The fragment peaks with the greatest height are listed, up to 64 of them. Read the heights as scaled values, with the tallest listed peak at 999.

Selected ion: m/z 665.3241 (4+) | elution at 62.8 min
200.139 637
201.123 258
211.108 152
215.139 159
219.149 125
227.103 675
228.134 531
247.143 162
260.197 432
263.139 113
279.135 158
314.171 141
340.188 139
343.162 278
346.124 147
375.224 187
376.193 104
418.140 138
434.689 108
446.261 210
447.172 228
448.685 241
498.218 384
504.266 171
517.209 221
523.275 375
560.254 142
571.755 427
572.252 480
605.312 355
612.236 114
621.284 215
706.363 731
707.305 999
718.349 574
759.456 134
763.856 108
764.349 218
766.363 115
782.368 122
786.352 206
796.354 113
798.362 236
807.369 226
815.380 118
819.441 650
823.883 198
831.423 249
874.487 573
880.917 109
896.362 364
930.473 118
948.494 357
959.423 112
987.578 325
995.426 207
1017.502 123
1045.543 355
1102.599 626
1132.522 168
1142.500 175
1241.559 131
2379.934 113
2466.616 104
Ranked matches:
1. DTSNH[Carbamidomethyl]FHVFVGDLSPEITTEDIK (very low, 30%)
2. [Carbamidomethyl]-DTSNHFHVFVGDLSPEITTEDIK (very low, 15%)
3. D[Carbamidomethyl]TSNHFHVFVGDLSPEITTEDIK (very low, 15%)
4. another sequence or form (low, 40%)
Observed mass: 2657.267 Da
Fragment annotation under the best match: 201.123: int. LS, 215.139: int. IT, 219.149: int. VF-CO, 227.103: int. PE, 247.143: int. VF, 260.197: y2+, 340.188: int. PEI, 346.124: int. TED, 375.224: y3+, 447.172: int. TTED, 448.685: b7++, 498.218: b8++, 504.266: y4+, 523.275: y9++, 571.755: b9++, 572.252: b9++ 13C, 605.312: y5+, 612.236: b5+, 621.284: b10++, 706.363: y6+, 707.305: b12++, 763.856: b13++, 798.362: b14-H2O++, 807.369: b14++, 819.441: y7+, 896.362: b7+, 930.473: y8-H2O+, 948.494: y8+, 995.426: b8+, 1045.543: y9+, 1142.500: b9+, 1241.559: b10+

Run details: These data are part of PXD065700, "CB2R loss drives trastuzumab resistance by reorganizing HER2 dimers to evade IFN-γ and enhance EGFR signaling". Sample organism: Homo sapiens. Sample conditions: strain: HEK293T; material: cells; genotype: wild type. Enzyme used for proteolysis: trypsin. Fragmentation was carried out by HCD, with Q Exactive as the instrument.